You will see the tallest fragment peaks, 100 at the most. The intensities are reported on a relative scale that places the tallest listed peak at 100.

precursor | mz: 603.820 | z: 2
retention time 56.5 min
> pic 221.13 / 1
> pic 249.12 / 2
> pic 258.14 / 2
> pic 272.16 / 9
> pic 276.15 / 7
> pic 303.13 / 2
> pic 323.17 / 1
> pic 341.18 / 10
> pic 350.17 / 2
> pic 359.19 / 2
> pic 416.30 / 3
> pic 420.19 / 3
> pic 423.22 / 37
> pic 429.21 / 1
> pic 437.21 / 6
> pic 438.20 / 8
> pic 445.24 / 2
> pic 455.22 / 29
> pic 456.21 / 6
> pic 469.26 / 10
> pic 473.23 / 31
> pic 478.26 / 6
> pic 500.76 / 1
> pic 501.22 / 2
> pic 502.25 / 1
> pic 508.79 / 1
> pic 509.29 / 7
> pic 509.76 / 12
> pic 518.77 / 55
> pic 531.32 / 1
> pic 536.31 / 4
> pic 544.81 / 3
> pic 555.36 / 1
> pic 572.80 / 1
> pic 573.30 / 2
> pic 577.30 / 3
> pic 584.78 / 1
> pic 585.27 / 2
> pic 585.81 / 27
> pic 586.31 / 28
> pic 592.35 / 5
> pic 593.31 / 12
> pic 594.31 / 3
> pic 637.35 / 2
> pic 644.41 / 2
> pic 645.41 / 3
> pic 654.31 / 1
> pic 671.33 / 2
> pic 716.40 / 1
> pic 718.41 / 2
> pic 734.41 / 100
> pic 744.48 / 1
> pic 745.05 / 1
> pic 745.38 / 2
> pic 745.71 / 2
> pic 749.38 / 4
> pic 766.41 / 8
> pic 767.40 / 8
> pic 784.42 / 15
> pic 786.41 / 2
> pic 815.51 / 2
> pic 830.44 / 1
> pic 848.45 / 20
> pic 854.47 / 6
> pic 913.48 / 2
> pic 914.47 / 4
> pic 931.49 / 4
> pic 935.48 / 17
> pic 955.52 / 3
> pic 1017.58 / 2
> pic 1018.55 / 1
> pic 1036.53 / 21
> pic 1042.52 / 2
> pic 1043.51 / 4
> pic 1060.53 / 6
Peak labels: 276.15 y2, 423.22 y3, 536.31 y4, 637.35 y5, 734.41 y6, 848.45 y7, 935.48 y8, 1036.53 y9, 518.77 y9^2, 272.16 b3, 359.19 b4, 473.23 b5, 784.42 b8, 931.49 b9, 1060.53 b10, 258.14 y2-18, 830.44 y7-18, 509.76 y9-18^2, 341.18 b4-18, 455.22 b5-18, 456.21 b5-17, 654.31 b7-17, 766.41 b8-18, 767.40 b8-17, 913.48 b9-18, 914.47 b9-17, 1042.52 b10-18, 1043.51 b10-17, 445.24 a5, 303.13 TSN internal
Interpretation: GITSNPTIFEK (prob. 99%)
Mods: none
Theoretical neutral mass: 1205.6292 Da
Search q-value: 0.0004
Order taken from the database: G1-I2

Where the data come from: The protein sample was treated with trypsin for digestion. Instrument = LTQ Orbitrap Velos; fragmentation = CID.